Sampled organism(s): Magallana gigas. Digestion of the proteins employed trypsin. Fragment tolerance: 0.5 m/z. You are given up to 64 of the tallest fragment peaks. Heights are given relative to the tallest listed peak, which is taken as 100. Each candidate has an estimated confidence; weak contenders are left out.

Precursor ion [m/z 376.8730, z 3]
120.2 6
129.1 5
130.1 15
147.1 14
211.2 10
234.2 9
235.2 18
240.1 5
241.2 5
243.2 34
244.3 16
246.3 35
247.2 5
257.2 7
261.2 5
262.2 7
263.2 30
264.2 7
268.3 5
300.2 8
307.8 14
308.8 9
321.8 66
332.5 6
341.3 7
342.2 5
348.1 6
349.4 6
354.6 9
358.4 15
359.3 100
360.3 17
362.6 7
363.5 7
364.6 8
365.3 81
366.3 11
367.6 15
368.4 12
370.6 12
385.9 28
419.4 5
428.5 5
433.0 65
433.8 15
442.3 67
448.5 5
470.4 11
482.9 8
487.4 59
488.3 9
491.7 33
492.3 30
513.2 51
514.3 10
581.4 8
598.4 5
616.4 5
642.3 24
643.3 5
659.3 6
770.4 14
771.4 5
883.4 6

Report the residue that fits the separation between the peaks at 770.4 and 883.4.
The spacing comes out at 113.0. That corresponds to leucine or isoleucine (L/I), residue mass 113.1.

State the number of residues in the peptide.
9 residues long.

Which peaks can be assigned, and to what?
147.1: y1, 246.3: y2, 359.3: y3, 487.4: y4, 616.4: y5, 513.2: b4, 257.2: b4²⁺, 642.3: b5, 321.8: b5²⁺, 770.4: b6, 385.9: b6²⁺, 883.4: b7, 442.3: b7²⁺, 491.7: b8²⁺, 129.1: y1-H2O, 130.1: y1-NH3, 341.3: y3-H2O, 598.4: y5-H2O, 348.1: b3-H2O, 300.2: y5-NH3²⁺ or y5-H2O²⁺, 120.2: imm. F, 360.3: y3 M+1, 488.3: y4 M+1, 514.3: b4 M+1, 643.3: b5 M+1, 771.4: b6 M+1

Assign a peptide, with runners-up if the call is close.
DHLFEQIVK
ID confidence: very high, 99%
Alternative assignments: none

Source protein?
Peripheral plasma membrane protein CASK (A0A8W8IPP4), residues 243 to 251 (not unique: other genes encoding it, 2).

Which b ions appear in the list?
b4, b5, b6, b7 and b8.

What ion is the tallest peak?
m/z 359.3 is assigned as y3, that is, the last 3 residues (IVK), charge 1+.

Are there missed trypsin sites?
None.